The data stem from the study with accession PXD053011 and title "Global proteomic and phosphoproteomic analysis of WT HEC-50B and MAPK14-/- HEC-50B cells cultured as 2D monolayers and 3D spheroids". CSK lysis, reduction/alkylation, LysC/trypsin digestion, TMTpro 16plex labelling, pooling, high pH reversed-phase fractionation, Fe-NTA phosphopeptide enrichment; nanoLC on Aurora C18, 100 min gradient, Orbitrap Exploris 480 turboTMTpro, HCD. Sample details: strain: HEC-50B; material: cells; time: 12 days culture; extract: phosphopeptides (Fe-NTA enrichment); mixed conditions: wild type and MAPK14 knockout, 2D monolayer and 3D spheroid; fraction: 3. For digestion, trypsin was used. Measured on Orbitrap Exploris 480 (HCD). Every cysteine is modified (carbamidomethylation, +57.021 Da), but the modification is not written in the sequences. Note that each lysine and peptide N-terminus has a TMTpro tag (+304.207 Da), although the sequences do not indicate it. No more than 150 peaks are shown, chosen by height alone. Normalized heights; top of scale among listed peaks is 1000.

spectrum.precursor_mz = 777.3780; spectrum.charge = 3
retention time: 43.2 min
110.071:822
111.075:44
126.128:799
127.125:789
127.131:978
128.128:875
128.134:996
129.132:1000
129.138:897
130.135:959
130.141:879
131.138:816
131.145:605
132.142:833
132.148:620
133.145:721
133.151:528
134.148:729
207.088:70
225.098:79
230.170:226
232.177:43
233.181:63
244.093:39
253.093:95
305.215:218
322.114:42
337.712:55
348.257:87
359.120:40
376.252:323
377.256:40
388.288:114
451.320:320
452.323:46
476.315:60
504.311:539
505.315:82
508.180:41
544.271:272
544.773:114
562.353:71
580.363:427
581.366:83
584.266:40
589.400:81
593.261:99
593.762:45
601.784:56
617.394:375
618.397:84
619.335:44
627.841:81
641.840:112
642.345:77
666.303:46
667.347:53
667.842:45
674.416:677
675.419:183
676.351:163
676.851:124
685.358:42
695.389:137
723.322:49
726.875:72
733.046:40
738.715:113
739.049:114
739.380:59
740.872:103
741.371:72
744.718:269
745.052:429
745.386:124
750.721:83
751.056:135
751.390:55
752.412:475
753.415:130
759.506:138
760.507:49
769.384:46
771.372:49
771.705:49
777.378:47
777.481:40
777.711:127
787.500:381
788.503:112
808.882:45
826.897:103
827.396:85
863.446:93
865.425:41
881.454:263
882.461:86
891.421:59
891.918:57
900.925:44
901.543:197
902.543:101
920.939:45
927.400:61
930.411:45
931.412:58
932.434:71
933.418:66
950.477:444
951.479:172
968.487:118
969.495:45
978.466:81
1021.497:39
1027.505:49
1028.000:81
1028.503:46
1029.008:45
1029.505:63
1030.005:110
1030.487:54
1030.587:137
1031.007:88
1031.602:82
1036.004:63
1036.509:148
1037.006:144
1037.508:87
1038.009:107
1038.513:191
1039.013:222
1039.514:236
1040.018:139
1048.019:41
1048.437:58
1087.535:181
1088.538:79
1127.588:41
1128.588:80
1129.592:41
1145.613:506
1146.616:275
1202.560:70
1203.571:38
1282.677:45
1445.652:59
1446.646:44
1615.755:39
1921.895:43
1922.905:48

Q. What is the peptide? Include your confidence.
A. {"AQLGINEDHS(ph)EGDEK": "99%"}

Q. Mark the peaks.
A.
mz,ion
110.071,imm. H
111.075,imm. H 13C
126.128,reporter ion
127.125,reporter ion
127.131,reporter ion
128.128,reporter ion
128.134,reporter ion
129.132,reporter ion
129.138,reporter ion
130.135,reporter ion
130.141,reporter ion
131.138,reporter ion
131.145,reporter ion
132.142,reporter ion
132.148,reporter ion
133.145,reporter ion
133.151,reporter ion
134.148,reporter ion
225.098,internal-DH-CO
244.093,internal-NE
253.093,internal-DH
305.215,tag ion
348.257,a(1)
359.120,internal-NED
376.252,b(1)
377.256,b(1) 13C
451.320,y(1)
452.323,y(1) 13C
476.315,a(2)
504.311,b(2)
505.315,b(2) 13C
544.271,y(7)-H3PO4²⁺
544.773,y(7)-H3PO4²⁺ 13C
562.353,y(2)-H2O
580.363,y(2)
581.366,y(2) 13C
589.400,a(3)
593.261,y(7)²⁺
593.762,y(7)²⁺ 13C
601.784,y(8)-H3PO4²⁺
617.394,b(3)
618.397,b(3) 13C
641.840,b(9)²⁺
642.345,b(9)²⁺ 13C
666.303,y(9)-H3PO4²⁺
674.416,b(4)
675.419,b(4) 13C
676.351,b(10)-H3PO4²⁺
676.851,b(10)-H3PO4²⁺ 13C
695.389,y(3)
723.322,y(10)-H3PO4²⁺
740.872,b(11)-H3PO4²⁺
741.371,b(11)-H3PO4²⁺ 13C
744.718,parent-H3PO4³⁺
745.052,parent-H3PO4³⁺ 13C
745.386,parent-H3PO4³⁺ 13C2
752.412,y(4)
753.415,y(4) 13C
759.506,a(5)
760.507,a(5) 13C
769.384,b(12)-H3PO4²⁺
771.372,parent-H2O³⁺
771.705,parent-H2O³⁺ 13C
777.378,parent³⁺
777.711,parent³⁺ 13C
787.500,b(5)
788.503,b(5) 13C
826.897,b(13)-H3PO4²⁺
827.396,b(13)-H3PO4²⁺ 13C
863.446,y(5)-H2O
881.454,y(5)
882.461,y(5) 13C
891.421,b(14)-H3PO4²⁺
891.918,b(14)-H3PO4²⁺ 13C
901.543,b(6)
902.543,b(6) 13C
950.477,y(6)-H3PO4
951.479,y(6)-H3PO4 13C
1030.587,b(7)
1087.535,y(7)-H3PO4
1088.538,y(7)-H3PO4 13C
1128.588,b(8)-NH3
1129.592,b(8)-NH3 13C
1145.613,b(8)
1146.616,b(8) 13C
1202.560,y(8)-H3PO4
1203.571,y(8)-H3PO4 13C
1282.677,b(9)
1445.652,y(10)-H3PO4
1446.646,y(10)-H3PO4 13C
1615.755,y(12)-H3PO4

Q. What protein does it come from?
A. Cytospin-A (SPECC1L, Q69YQ0), residues 211 to 225.

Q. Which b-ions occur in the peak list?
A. b1, b2, b3, b4, b5, b6, b7, b8 and b9.

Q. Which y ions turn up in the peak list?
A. y1, y2, y3, y4, y5 and y7.

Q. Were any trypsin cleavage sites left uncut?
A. It has none.